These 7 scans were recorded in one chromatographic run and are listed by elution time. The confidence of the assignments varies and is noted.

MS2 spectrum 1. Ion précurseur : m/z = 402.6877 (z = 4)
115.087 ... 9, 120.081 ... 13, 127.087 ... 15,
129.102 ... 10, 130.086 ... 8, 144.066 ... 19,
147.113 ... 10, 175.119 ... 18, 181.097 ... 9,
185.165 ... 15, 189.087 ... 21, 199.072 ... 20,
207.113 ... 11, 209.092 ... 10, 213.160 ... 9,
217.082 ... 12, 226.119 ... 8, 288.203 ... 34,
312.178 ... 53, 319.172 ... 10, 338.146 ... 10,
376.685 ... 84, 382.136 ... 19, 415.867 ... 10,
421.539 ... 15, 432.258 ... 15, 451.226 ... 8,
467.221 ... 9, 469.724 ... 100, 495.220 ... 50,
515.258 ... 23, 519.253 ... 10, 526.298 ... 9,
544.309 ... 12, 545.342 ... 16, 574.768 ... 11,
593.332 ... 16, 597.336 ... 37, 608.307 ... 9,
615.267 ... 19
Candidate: DTEPQTALHGMDHR (fairly high, 90%)
Matched intensity: 23%
Organism: Homo sapiens
Annotated peaks:
115.087 ... 9 ?, 120.081 ... 13 ?, 127.087 ... 15 ?,
129.102 ... 10 ?, 130.086 ... 8 ?, 144.066 ... 19 ?,
147.113 ... 10 ?, 175.119 ... 18 y1, 181.097 ... 9 ?,
185.165 ... 15 ?, 189.087 ... 21 a2, 199.072 ... 20 b2-H2O,
207.113 ... 11 ?, 209.092 ... 10 ?, 213.160 ... 9 ?,
217.082 ... 12 b2, 226.119 ... 8 ?, 288.203 ... 34 ?,
312.178 ... 53 y2, 319.172 ... 10 ?, 338.146 ... 10 ?,
376.685 ... 84 ?, 382.136 ... 19 ?, 415.867 ... 10 ?,
421.539 ... 15 y11+++, 432.258 ... 15 ?, 451.226 ... 8 ?,
467.221 ... 9 ?, 469.724 ... 100 ?, 495.220 ... 50 ?,
515.258 ... 23 ?, 519.253 ... 10 y9++, 526.298 ... 9 ?,
544.309 ... 12 ?, 545.342 ... 16 ?, 574.768 ... 11 y10-NH3++,
593.332 ... 16 ?, 597.336 ... 37 ?, 608.307 ... 9 ?,
615.267 ... 19 y5

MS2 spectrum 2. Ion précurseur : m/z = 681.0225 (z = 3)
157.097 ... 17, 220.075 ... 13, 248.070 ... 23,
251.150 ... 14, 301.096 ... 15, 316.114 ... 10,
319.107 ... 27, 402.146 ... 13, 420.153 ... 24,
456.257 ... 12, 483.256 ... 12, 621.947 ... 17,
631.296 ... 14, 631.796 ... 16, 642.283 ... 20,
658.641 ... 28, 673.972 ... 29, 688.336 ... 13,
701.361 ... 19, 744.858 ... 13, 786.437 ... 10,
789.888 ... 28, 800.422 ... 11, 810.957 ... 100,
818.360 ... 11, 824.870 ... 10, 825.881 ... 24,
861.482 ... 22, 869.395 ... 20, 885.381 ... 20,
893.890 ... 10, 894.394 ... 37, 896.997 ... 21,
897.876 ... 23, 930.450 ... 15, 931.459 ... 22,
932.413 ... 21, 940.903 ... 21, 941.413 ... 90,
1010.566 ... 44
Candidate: C[+57.0215]SATPSAQVKPIVSASPPSR at M+1 (fairly high, 90%)
Matched intensity: 41%
Organism: Homo sapiens
Annotated peaks:
157.097 ... 17 ?, 220.075 ... 13 a2, 248.070 ... 23 b2,
251.150 ... 14 ?, 301.096 ... 15 b3-H2O, 316.114 ... 10 ?,
319.107 ... 27 b3, 402.146 ... 13 b4-H2O, 420.153 ... 24 b4,
456.257 ... 12 y4, 483.256 ... 12 int(PSAQV), 621.947 ... 17 ?,
631.296 ... 14 ?, 631.796 ... 16 ?, 642.283 ... 20 ?,
658.641 ... 28 ?, 673.972 ... 29 ?, 688.336 ... 13 ?,
701.361 ... 19 y7, 744.858 ... 13 ?, 786.437 ... 10 ?,
789.888 ... 28 ?, 800.422 ... 11 y8, 810.957 ... 100 y16++,
818.360 ... 11 ?, 824.870 ... 10 ?, 825.881 ... 24 ?,
861.482 ... 22 y17++, 869.395 ... 20 ?, 885.381 ... 20 b9-NH3,
893.890 ... 10 ?, 894.394 ... 37 ?, 896.997 ... 21 y18++,
897.876 ... 23 ?, 930.450 ... 15 ?, 931.459 ... 22 ?,
932.413 ... 21 ?, 940.903 ... 21 ?, 941.413 ... 90 ?,
1010.566 ... 44 y10

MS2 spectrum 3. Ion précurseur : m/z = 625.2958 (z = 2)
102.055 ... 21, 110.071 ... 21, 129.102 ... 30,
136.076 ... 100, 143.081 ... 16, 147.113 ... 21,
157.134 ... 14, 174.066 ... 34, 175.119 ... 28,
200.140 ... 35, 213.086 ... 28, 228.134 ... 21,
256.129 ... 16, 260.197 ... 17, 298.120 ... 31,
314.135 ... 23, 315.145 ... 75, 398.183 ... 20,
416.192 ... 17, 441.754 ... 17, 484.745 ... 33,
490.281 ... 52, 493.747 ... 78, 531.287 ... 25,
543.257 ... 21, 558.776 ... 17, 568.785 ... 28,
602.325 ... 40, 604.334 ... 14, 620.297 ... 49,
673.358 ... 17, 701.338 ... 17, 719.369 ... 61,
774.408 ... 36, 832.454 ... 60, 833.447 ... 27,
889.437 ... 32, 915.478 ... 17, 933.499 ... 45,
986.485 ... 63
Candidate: [+43.0058]-GYPDTAALENR (high, 99%)
Matched intensity: 38%
Organism: Homo sapiens
Annotated peaks:
102.055 ... 21 Imm-E, 110.071 ... 21 ?, 129.102 ... 30 ?,
136.076 ... 100 Imm-Y, 143.081 ... 16 ?, 147.113 ... 21 ?,
157.134 ... 14 ?, 174.066 ... 34 ?, 175.119 ... 28 y1,
200.140 ... 35 ?, 213.086 ... 28 ?, 228.134 ... 21 ?,
256.129 ... 16 ?, 260.197 ... 17 ?, 298.120 ... 31 ?,
314.135 ... 23 int(PDT), 315.145 ... 75 ?, 398.183 ... 20 ?,
416.192 ... 17 ?, 441.754 ... 17 ?, 484.745 ... 33 y9-H2O++,
490.281 ... 52 ?, 493.747 ... 78 y9++, 531.287 ... 25 y4,
543.257 ... 21 ?, 558.776 ... 17 ?, 568.785 ... 28 ?,
602.325 ... 40 y5, 604.334 ... 14 ?, 620.297 ... 49 ?,
673.358 ... 17 y6, 701.338 ... 17 ?, 719.369 ... 61 ?,
774.408 ... 36 y7, 832.454 ... 60 ?, 833.447 ... 27 ?,
889.437 ... 32 y8, 915.478 ... 17 ?, 933.499 ... 45 ?,
986.485 ... 63 y9

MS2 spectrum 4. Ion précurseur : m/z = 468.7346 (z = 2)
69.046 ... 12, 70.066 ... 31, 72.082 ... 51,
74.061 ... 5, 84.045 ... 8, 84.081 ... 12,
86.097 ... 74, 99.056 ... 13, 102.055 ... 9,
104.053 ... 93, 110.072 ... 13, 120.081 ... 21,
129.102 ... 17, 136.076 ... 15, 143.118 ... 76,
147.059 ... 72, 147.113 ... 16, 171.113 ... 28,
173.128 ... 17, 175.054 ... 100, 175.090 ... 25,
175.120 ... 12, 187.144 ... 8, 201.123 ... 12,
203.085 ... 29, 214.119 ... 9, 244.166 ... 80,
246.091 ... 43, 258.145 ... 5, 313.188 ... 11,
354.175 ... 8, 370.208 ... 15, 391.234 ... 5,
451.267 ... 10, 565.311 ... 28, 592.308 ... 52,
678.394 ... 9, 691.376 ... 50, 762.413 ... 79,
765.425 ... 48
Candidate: [+43.0058]-MAVNSFPK (high, 99%)
Matched intensity: 68%
Organism: Homo sapiens
Annotated peaks:
69.046 ... 12 ?, 70.066 ... 31 Imm-P, 72.082 ... 51 Imm-V,
74.061 ... 5 ?, 84.045 ... 8 ?, 84.081 ... 12 Imm-K-NH3,
86.097 ... 74 ?, 99.056 ... 13 ?, 102.055 ... 9 ?,
104.053 ... 93 Imm-M, 110.072 ... 13 ?, 120.081 ... 21 Imm-F,
129.102 ... 17 y1-H2O, 136.076 ... 15 ?, 143.118 ... 76 int(AV-CO),
147.059 ... 72 a1, 147.113 ... 16 y1, 171.113 ... 28 int(AV),
173.128 ... 17 ?, 175.054 ... 100 b1, 175.090 ... 25 ?,
175.120 ... 12 ?, 187.144 ... 8 ?, 201.123 ... 12 ?,
203.085 ... 29 ?, 214.119 ... 9 int(VN), 244.166 ... 80 y2,
246.091 ... 43 b2, 258.145 ... 5 ?, 313.188 ... 11 ?,
354.175 ... 8 ?, 370.208 ... 15 ?, 391.234 ... 5 y3,
451.267 ... 10 ?, 565.311 ... 28 ?, 592.308 ... 52 y5,
678.394 ... 9 ?, 691.376 ... 50 y6, 762.413 ... 79 y7,
765.425 ... 48 ?

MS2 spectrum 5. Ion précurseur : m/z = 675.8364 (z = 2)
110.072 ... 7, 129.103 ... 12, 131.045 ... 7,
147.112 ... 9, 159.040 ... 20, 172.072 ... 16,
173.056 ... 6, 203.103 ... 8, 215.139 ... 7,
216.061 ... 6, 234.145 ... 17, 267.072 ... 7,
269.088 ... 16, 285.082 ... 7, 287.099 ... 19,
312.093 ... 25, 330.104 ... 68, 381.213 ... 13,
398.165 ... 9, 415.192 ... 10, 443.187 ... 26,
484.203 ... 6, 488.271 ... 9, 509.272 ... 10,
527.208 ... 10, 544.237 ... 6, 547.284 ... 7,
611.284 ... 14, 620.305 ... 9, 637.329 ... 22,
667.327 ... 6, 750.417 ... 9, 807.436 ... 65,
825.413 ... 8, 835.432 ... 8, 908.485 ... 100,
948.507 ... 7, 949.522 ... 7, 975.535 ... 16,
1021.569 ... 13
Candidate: [+43.0058]-DGNITGIQQFSK (high, 99%)
Matched intensity: 75%
Organism: Homo sapiens
Annotated peaks:
110.072 ... 7 ?, 129.103 ... 12 y1-H2O, 131.045 ... 7 a1,
147.112 ... 9 y1, 159.040 ... 20 b1, 172.072 ... 16 int(GN),
173.056 ... 6 ?, 203.103 ... 8 ?, 215.139 ... 7 int(IT),
216.061 ... 6 b2, 234.145 ... 17 y2, 267.072 ... 7 ?,
269.088 ... 16 ?, 285.082 ... 7 ?, 287.099 ... 19 ?,
312.093 ... 25 b3-H2O, 330.104 ... 68 b3, 381.213 ... 13 y3,
398.165 ... 9 ?, 415.192 ... 10 a4, 443.187 ... 26 b4,
484.203 ... 6 ?, 488.271 ... 9 ?, 509.272 ... 10 y4,
527.208 ... 10 b5-NH3, 544.237 ... 6 b5, 547.284 ... 7 ?,
611.284 ... 14 ?, 620.305 ... 9 y5-NH3, 637.329 ... 22 y5,
667.327 ... 6 parent-NH3++, 750.417 ... 9 y6, 807.436 ... 65 y7,
825.413 ... 8 ?, 835.432 ... 8 ?, 908.485 ... 100 y8,
948.507 ... 7 ?, 949.522 ... 7 ?, 975.535 ... 16 ?,
1021.569 ... 13 y9

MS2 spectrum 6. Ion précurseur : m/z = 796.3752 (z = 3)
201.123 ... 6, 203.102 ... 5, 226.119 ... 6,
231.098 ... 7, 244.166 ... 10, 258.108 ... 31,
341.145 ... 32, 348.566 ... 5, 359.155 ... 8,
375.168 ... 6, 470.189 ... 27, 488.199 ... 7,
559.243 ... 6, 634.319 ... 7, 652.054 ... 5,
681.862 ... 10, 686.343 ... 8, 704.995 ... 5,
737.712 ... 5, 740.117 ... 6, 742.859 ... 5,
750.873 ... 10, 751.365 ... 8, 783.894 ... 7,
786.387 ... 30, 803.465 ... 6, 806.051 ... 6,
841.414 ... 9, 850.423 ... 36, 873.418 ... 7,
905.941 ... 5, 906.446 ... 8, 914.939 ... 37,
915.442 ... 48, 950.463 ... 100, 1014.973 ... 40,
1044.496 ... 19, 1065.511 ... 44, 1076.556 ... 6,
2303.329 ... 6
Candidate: [+43.0058]-DVTEAEQAEEQARQEEQVVR (fairly high, 90%)
Matched intensity: 79%
Organism: Homo sapiens
Annotated peaks:
201.123 ... 6 int(VT), 203.102 ... 5 int(TE-CO), 226.119 ... 6 ?,
231.098 ... 7 int(TE), 244.166 ... 10 ?, 258.108 ... 31 b2,
341.145 ... 32 b3-H2O, 348.566 ... 5 ?, 359.155 ... 8 b3,
375.168 ... 6 ?, 470.189 ... 27 b4-H2O, 488.199 ... 7 b4,
559.243 ... 6 b5, 634.319 ... 7 ?, 652.054 ... 5 ?,
681.862 ... 10 ?, 686.343 ... 8 y11++, 704.995 ... 5 ?,
737.712 ... 5 ?, 740.117 ... 6 ?, 742.859 ... 5 ?,
750.873 ... 10 y12++, 751.365 ... 8 ?, 783.894 ... 7 ?,
786.387 ... 30 y13++, 803.465 ... 6 ?, 806.051 ... 6 ?,
841.414 ... 9 y14-H2O++, 850.423 ... 36 y14++, 873.418 ... 7 ?,
905.941 ... 5 y15-H2O++, 906.446 ... 8 y15-NH3++, 914.939 ... 37 y15++,
915.442 ... 48 y15++ isotope, 950.463 ... 100 y16++, 1014.973 ... 40 y17++,
1044.496 ... 19 ?, 1065.511 ... 44 y18++, 1076.556 ... 6 ?,
2303.329 ... 6 ?

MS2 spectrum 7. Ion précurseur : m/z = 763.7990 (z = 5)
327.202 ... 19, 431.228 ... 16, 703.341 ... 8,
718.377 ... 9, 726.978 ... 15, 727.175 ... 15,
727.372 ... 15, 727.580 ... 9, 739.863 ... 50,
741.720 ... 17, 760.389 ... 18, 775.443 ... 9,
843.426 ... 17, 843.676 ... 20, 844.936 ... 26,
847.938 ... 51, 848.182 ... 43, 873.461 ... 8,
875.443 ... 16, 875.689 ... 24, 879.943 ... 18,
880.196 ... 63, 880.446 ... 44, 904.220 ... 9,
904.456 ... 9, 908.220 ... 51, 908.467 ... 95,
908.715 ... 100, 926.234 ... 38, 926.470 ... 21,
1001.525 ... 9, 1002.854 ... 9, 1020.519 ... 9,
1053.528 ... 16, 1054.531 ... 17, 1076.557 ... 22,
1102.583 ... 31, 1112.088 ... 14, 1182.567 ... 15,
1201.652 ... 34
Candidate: LALEQQQWLHAHHPLHSVPLPAQEDYYSHLKK at M+1 (low, 60%)
Annotated peaks:
327.202 ... 19 ?, 431.228 ... 16 ?, 703.341 ... 8 ?,
718.377 ... 9 ?, 726.978 ... 15 ?, 727.175 ... 15 ?,
727.372 ... 15 ?, 727.580 ... 9 ?, 739.863 ... 50 y12++,
741.720 ... 17 b19+++, 760.389 ... 18 ?, 775.443 ... 9 y6,
843.426 ... 17 ?, 843.676 ... 20 ?, 844.936 ... 26 y14++,
847.938 ... 51 ?, 848.182 ... 43 ?, 873.461 ... 8 ?,
875.443 ... 16 ?, 875.689 ... 24 ?, 879.943 ... 18 ?,
880.196 ... 63 ?, 880.446 ... 44 ?, 904.220 ... 9 ?,
904.456 ... 9 ?, 908.220 ... 51 ?, 908.467 ... 95 ?,
908.715 ... 100 ?, 926.234 ... 38 ?, 926.470 ... 21 ?,
1001.525 ... 9 ?, 1002.854 ... 9 ?, 1020.519 ... 9 ?,
1053.528 ... 16 y8, 1054.531 ... 17 b18-H2O++, 1076.557 ... 22 ?,
1102.583 ... 31 y19-H2O++, 1112.088 ... 14 b19++, 1182.567 ... 15 y9,
1201.652 ... 34 ?

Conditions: The sample was taken from Homo sapiens. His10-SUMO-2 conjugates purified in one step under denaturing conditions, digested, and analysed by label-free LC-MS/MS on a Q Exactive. Sample conditions: strain: U2OS; extract: His10-SUMO-2 conjugate purification (denaturing). Digestion enzyme: trypsin. Fragmentation was done with HCD.